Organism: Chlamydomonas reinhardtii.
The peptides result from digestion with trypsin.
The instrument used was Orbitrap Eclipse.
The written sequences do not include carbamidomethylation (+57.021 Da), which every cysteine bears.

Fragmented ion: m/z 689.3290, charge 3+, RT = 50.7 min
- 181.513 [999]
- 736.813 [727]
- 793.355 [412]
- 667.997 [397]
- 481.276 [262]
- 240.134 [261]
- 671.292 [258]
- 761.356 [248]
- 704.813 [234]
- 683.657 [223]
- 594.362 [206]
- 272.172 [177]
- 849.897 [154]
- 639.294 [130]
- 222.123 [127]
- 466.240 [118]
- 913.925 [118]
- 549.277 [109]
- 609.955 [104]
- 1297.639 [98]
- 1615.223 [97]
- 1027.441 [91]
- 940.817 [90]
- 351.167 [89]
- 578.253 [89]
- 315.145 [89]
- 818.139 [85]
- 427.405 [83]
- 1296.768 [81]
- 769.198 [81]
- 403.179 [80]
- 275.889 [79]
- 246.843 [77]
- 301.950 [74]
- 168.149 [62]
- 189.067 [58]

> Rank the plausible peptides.
(pyro)-QKQLIMWQYNHM(ox)GAYR
Confidence in the match: 0.99

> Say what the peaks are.
466.240 → y4+
1027.441 → y8+
578.253 → y9++
671.292 → y10++
736.813 → y11++
793.355 → y12++
849.897 → y13++
913.925 → y14++
240.134 → b2+
481.276 → b4+
594.362 → b5+
549.277 → y5-CH4SO+
639.294 → y10-CH4SO++
704.813 → y11-CH4SO++
761.356 → y12-CH4SO++
222.123 → b2-H2O+
351.167 → b3-NH3+
667.997 → precursor-CH4SO+++
683.657 → precursor-NH3+++
315.145 → internal WQ

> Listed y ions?
y4, y8, y9, y10, y11, y12, y13 and y14.

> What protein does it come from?
Uncharacterized protein (CHLRE_01g032150v5, A0A2K3E6T1), residues 328 to 343.

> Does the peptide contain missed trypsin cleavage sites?
1 missed, following K2.

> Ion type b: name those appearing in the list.
b2, b4 and b5.